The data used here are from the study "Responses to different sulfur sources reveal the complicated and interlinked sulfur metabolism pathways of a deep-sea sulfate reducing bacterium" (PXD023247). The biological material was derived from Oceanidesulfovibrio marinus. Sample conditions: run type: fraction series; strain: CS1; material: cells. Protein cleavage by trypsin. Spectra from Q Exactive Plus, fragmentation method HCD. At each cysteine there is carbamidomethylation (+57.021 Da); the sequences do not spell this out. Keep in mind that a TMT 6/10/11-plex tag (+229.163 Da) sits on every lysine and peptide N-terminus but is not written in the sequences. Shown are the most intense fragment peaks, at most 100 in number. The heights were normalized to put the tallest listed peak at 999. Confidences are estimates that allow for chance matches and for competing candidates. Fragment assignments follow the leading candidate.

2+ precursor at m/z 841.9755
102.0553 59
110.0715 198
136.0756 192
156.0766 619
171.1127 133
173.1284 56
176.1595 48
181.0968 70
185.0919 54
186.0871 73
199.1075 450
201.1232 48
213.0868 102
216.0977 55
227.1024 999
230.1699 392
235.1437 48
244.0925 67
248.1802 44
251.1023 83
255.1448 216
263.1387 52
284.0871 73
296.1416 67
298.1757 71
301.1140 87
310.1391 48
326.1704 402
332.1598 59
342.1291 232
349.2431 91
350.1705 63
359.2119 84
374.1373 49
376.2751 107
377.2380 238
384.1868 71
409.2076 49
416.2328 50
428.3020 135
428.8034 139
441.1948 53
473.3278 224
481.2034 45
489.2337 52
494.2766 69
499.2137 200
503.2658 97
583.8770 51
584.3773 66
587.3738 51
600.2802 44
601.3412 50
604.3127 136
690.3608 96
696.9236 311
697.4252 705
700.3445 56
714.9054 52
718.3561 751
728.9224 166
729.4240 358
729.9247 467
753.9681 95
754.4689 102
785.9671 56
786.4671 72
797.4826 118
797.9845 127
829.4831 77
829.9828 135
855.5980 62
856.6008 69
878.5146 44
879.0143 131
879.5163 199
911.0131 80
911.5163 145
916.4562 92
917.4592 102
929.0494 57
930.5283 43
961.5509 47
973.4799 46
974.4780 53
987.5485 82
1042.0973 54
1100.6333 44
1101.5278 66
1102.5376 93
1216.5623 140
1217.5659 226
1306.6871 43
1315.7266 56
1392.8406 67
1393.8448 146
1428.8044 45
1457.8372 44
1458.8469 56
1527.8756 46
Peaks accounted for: y1+ 156.0766 | y2+ 255.1448 | b1+ 377.2380 | b3+ 587.3738 | b8+ 930.5283 | b9+ 987.5485 | b10+ 1100.6333 | b12+ 1315.7266 | b13+ 1428.8044 | b14+ 1527.8756 | a1+ 349.2431 | Imm-H 110.0715 | cleaved tag 230.1699
Best match: FPIGGTGAGITNIVH (prob. 85%)
Modifications: only the fixed ones; Formula: C74[13C]4H124N19[15N]O21; Intensity explained: 16%; Bonds covered: 8 of 14; Species: Oceanidesulfovibrio marinus; Measured neutral mass: 1681.936 Da; Specificity: one end was not made by the enzyme; Order not fixed by the main ion series: P2-I3, G4-A8, T11-N12